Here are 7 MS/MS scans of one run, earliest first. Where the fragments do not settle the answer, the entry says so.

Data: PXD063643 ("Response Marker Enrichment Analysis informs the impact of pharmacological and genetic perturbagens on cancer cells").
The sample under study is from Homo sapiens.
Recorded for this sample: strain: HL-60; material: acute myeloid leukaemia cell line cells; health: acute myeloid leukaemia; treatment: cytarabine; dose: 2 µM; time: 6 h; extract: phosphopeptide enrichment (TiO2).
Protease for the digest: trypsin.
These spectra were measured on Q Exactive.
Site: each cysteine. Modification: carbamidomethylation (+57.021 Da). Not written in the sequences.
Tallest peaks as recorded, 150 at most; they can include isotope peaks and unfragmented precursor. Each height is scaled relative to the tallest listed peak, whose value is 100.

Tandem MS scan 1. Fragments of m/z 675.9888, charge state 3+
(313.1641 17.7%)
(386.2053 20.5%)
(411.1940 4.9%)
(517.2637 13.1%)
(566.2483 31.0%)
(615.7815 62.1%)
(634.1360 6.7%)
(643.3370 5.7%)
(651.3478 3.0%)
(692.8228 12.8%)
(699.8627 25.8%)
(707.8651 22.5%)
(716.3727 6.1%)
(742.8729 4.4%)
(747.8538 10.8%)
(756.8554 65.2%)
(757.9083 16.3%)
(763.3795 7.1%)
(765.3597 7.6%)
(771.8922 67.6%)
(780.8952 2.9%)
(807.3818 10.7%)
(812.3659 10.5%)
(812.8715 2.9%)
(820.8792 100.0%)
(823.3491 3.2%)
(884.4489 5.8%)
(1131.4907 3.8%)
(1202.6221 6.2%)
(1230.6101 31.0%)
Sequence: RSS[Phospho]PSARPPDVPGQQPQAA
Reliability: 65%
Lower-ranked matches: RS[Phospho]SPSARPPDVPGQQPQAA (prob. 15%); RSSPS[Phospho]ARPPDVPGQQPQAA (prob. 5%)
Protein match: E3 ubiquitin-protein ligase ZFP91 (ZFP91, Q96JP5)
Labelled peaks for the first candidate: b15++ = 820.8792 | b15-H3PO4++ = 771.8922 | b14++ = 756.8554 | b11++ = 615.7815 | b10++ = 566.2483 | b14-H3PO4++ = 707.8651 | y4 = 386.2053 | b3-H3PO4 = 313.1641 | b10-H3PO4++ = 517.2637 | b13++ = 692.8228 | b14-H2O++ = 747.8538 | b15-NH3++ = 812.3659 | y14++ = 716.3727 | b17-H3PO4++ = 884.4489 | precursor-H3PO4+++ = 643.3370 | b10 = 1131.4907 | b15-NH3++ 13C = 812.8715

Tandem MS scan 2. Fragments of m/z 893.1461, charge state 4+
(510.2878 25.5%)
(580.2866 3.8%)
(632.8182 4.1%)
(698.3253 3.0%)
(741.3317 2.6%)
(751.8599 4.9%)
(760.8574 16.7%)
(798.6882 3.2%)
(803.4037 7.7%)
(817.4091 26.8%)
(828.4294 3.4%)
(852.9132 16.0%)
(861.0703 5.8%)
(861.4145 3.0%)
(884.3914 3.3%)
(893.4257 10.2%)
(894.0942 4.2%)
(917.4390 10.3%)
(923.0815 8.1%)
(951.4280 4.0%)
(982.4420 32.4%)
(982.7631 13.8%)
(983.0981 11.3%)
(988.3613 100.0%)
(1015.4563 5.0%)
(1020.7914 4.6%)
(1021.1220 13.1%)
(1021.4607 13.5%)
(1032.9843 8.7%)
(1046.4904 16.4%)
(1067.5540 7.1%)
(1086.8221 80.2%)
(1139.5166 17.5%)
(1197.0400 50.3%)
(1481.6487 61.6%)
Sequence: NRPGLSYHYAHSHLAEEEGEDKEDS[Phospho]QPPTPV
Reliability: 85%
Lower-ranked matches: other (prob. 15%)
PTMs: phosphorylation on S25; Explained intensity: 43%; Protein match: Zinc finger protein ubi-d4 (DPF2, Q92785)
Labelled peaks: b26-H3PO4++ = 1481.6487 | b21++ = 1197.0400 | b14++ = 817.4091 | y5 = 510.2878 | b20++ = 1139.5166 | b13++ = 760.8574 | b18++ = 1046.4904 | b15++ = 852.9132 | b16++ = 917.4390 | b13-H2O++ = 751.8599 | y9-H3PO4 = 951.4280 | b10++ = 580.2866 | y16-H3PO4++ = 884.3914

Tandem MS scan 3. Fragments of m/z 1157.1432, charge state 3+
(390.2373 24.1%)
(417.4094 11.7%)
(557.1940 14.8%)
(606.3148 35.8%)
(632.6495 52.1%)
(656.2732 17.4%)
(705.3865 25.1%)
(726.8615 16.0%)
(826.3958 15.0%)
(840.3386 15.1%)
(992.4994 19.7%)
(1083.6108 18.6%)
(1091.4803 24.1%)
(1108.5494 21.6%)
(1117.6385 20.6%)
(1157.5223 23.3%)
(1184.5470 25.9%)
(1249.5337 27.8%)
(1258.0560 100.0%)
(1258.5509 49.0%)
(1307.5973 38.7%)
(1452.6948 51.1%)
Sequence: T[Phospho]TSEDNEVFGEADANQNN[Deamidated]GTSSQDTAVTDSKR
Reliability: 40%
Lower-ranked matches: other (prob. 60%)
Labelled peaks: y14 = 1452.6948 | y5 = 606.3148 | y6 = 705.3865 | y9 = 992.4994 | y14++ = 726.8615

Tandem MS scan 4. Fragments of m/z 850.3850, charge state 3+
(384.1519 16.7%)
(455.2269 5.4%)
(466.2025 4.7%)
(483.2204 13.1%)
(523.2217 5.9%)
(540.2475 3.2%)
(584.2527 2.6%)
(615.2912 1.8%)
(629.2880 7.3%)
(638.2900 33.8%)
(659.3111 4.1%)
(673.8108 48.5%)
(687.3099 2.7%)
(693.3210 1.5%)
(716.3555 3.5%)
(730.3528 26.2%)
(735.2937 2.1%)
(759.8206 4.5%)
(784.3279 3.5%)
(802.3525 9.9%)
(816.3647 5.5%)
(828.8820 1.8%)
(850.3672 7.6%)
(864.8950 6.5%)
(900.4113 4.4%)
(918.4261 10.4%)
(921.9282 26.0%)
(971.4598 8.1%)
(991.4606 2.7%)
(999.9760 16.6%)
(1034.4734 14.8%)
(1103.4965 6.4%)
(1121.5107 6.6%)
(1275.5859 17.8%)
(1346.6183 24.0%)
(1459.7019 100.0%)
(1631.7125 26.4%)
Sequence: unassigned

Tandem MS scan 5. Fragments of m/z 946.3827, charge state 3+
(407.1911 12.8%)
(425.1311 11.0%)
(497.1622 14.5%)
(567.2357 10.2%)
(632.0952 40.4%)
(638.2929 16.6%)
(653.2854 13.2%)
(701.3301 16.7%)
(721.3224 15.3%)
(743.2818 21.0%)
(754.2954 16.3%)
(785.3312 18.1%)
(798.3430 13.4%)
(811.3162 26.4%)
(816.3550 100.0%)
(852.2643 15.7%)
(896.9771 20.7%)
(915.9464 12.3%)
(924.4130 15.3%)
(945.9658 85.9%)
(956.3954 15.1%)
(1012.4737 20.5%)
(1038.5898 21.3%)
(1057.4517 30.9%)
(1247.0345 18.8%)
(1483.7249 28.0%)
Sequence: YKDFFDPVES[Phospho]DEDITNVHDDELD
Reliability: 90%
PTMs: phosphorylation on S10; Explained intensity: 45%; Protein match: U3 small nucleolar ribonucleoprotein protein MPP10 (MPHOSPH10, O00566)
Labelled peaks: b6 = 816.3550 | y9 = 1057.4517 | y6 = 743.2818 | b8 = 1012.4737 | b21-H3PO4++ = 1247.0345 | b13-H3PO4++ = 785.3312 | b5 = 701.3301 | y8 = 956.3954 | internal HDDE = 497.1622 | b6-H2O = 798.3430 | b3 = 407.1911

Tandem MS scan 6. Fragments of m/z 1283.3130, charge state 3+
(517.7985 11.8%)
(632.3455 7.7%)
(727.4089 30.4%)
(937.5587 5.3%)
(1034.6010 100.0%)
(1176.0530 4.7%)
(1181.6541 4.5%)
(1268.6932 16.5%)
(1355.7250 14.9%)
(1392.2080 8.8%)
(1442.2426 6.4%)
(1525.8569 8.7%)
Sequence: FTSSQTQSPTPPKPPS[Phospho]PSFELGLSSFPPLPGAAGNLK picked at isotope +1
Reliability: 20%
Lower-ranked matches: FTSSQTQS[Phospho]PTPPKPPSPSFELGLSSFPPLPGAAGNLK picked at isotope +1 (prob. 10%); FTSSQTQSPT[Phospho]PPKPPSPSFELGLSSFPPLPGAAGNLK picked at isotope +1 (prob. 10%); FTSSQTQSPTPPKPPSPS[Phospho]FELGLSSFPPLPGAAGNLK picked at isotope +1 (prob. 5%); other (prob. 55%)
Labelled peaks for the first candidate: y11 = 1034.6010 | y8 = 727.4089 | y13 = 1268.6932 | y14 = 1355.7250 | y11++ = 517.7985 | y16 = 1525.8569 | y28++ = 1442.2426 | y10 = 937.5587 | y12 = 1181.6541

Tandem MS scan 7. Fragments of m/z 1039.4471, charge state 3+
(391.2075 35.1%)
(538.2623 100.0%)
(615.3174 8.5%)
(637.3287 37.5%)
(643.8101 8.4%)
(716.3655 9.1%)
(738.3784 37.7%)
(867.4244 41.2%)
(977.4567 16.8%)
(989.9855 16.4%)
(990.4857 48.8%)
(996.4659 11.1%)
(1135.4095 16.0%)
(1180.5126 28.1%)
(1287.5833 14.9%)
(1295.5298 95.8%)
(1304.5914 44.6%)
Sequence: YGLLANTEDPTEM[Oxidation]ASLDS[Phospho]DEETVFESR picked at isotope +1
Reliability: 90%
PTMs: oxidation on M13 and phosphorylation on S18; Explained intensity: 78%; Protein match: Protein FAM174C (FAM174C, Q9BVV8)
Labelled peaks: y4 = 538.2623 | y11-H3PO4 = 1295.5298 | b12 = 1304.5914 | y7 = 867.4244 | y6 = 738.3784 | y5 = 637.3287 | y10-H3PO4 = 1180.5126 | b9 = 977.4567 | b12-NH3 = 1287.5833 | y8 = 996.4659 | b7-NH3 = 716.3655 | b6-NH3 = 615.3174